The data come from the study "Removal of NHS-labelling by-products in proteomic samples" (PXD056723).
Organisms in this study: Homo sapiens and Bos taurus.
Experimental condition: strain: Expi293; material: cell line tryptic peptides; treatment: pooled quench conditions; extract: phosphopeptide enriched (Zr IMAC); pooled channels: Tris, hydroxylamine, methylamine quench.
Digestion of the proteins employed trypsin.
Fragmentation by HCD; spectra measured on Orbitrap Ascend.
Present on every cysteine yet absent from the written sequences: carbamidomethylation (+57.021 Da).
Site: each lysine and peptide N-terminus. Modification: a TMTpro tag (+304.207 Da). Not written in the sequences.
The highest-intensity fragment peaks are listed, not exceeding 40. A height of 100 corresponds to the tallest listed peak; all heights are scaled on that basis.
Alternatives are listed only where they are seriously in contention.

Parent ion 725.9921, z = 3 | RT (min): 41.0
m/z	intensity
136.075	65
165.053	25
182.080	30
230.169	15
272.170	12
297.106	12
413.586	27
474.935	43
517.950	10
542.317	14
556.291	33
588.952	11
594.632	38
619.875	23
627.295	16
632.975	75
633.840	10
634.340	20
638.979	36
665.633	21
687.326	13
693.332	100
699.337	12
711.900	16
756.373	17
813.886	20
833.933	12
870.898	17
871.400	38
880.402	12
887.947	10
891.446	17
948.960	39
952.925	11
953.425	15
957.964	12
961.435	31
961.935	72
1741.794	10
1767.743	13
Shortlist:
1. RKVMDS[Phospho]DEDDDY (fairly confident, 90%)
Mods: phosphorylation on S6; Molecular formula: C75[13C]14H141N18[15N]4O36PS; Share of listed intensity explained: 31%; Backbone bonds with an ion: 3 of 11; Measured neutral mass: 2174.954 Da; Stretches of unproven order: R1-D5, S6-D10
Peak identities: 136.075 -> imm. Y | 182.080 -> y1+ | 297.106 -> y2+ | 619.875 -> b5++ | 693.332 -> precursor-H3PO4+++ | 711.900 -> b7-H3PO4++ | 833.933 -> b9-H3PO4++ | 891.446 -> b10-H3PO4++ | 948.960 -> b11-H3PO4++